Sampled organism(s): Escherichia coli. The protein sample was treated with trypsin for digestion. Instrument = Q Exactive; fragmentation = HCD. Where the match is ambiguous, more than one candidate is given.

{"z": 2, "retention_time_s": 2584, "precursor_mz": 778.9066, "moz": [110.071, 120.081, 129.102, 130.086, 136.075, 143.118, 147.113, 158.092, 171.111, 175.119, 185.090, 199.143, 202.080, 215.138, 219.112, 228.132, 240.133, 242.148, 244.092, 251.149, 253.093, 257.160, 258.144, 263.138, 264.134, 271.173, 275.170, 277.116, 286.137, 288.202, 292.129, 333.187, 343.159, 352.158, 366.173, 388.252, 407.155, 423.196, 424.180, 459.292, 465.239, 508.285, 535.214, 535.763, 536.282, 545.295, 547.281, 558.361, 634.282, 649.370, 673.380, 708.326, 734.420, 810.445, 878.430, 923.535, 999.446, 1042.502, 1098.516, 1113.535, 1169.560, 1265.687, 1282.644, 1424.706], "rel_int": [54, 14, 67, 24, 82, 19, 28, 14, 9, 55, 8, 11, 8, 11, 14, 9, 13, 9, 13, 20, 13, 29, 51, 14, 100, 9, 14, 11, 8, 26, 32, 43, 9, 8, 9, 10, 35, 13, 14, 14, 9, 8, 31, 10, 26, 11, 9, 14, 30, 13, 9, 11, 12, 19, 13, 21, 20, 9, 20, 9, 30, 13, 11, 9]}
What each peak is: y1 +K at 147.113 | y2 +Q at 275.170 | y3 +I at 388.252 | y4 +A at 459.292 | y5 +V at 558.361 | y6 +D at 673.380 | y7 +H at 810.445 | y8 +L at 923.535 | y11 +DQV at 1265.687 | b2 +(cam)-AY at 292.129 | b3 +D at 407.155 | b4 +Q at 535.214 | b5 +V at 634.282 | b8 +LHD at 999.446 | b9 +V at 1098.516 | b10 +A at 1169.560 | b11 +I at 1282.644 | y1-H2O at 129.102 | y1-NH3 at 130.086 | y2-H2O at 257.160 | y2-NH3 at 258.144 | a2 at 264.134 | int VA-CO at 143.118 | int VA at 171.111 | int QV at 228.132 | int IQ at 242.148 | int DQ at 244.092 | int LH at 251.149 | int HD at 253.093 | int DVA at 286.137 | int DQV at 343.159 | int HDVA at 423.196 | imm H at 110.071 | imm Y at 136.075
Match: (cam)-AYDQVLHDVAIQK
Confidence in the match: 70%
Precursor neutral mass: 1555.799 Da